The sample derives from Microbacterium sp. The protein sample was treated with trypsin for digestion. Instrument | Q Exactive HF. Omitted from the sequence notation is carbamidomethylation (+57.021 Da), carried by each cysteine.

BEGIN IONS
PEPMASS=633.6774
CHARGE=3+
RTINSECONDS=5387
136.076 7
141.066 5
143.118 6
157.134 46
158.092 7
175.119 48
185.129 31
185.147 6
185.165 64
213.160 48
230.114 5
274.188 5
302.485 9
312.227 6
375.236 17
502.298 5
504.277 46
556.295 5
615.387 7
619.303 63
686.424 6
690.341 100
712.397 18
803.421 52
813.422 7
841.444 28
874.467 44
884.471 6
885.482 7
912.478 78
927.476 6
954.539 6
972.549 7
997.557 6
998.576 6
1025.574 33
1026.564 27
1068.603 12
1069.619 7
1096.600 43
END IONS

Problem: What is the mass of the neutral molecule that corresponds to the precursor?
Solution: Using (m/z − 1.00728) × 3, the mass is 1898.010 Da.

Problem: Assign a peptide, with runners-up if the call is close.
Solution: VLDRLDEALALADETVR 0.99

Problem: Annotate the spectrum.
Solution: 157.134 (int(AL-CO)), 158.092 (y1-NH3), 175.119 (y1), 185.129 (int(AL)), 185.165 (a2), 213.160 (b2), 274.188 (y2), 375.236 (y3), 504.277 (y4), 619.303 (y5), 690.341 (y6), 712.397 (b6), 803.421 (y7), 813.422 (b15^2), 841.444 (b7), 874.467 (y8), 912.478 (b8), 1025.574 (b9), 1068.603 (a10), 1096.600 (b10)